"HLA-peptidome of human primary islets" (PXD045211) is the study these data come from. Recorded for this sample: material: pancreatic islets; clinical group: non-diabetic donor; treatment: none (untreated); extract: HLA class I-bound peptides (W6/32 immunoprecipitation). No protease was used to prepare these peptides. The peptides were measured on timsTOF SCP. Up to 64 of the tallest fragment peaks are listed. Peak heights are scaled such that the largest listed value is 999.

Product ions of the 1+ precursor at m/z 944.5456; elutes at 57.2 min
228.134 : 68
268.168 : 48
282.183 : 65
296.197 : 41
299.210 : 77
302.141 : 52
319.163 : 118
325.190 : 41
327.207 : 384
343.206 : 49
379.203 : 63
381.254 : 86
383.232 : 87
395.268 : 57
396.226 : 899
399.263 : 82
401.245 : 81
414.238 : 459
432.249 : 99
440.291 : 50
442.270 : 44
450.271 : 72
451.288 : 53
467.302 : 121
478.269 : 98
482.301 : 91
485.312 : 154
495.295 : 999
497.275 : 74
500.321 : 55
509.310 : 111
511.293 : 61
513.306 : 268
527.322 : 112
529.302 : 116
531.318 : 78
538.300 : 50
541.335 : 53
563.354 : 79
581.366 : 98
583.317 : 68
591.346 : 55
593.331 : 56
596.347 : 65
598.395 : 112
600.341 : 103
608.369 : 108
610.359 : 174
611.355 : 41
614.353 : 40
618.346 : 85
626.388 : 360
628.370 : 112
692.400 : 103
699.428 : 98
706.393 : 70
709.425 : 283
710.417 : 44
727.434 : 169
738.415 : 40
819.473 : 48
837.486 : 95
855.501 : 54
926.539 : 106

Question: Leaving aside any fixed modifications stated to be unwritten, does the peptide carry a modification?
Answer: The answer is no.

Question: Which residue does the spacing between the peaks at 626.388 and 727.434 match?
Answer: The step is 101.046; threonine (T) has residue mass 101.048 and matches it.

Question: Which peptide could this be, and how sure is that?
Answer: NLVSVLTQA, 0.99

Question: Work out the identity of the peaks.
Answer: 495.295 [b5-H2O], 396.226 [b4-H2O], 414.238 [b4], 327.207 [b3], 626.388 [b6], 709.425 [b7-H2O], 513.306 [b5], 727.434 [b7], 485.312 [a5], 319.163 [y3], 598.395 [a6], 608.369 [b6-H2O], 926.539 [precursor-H2O], 600.341 [y6-H2O], 432.249 [y4], 837.486 [b8-H2O], 618.346 [y6], 399.263 [int(LVSV)], 401.245 [int(SVLT)], 531.318 [y5], 299.210 [a3], 228.134 [b2], 855.501 [b8], 442.270 [int(VLTQ)], 710.417 [b7-NH3]

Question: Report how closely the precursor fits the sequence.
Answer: With a calculated m/z of 944.5411, the error comes to +4.7 ppm.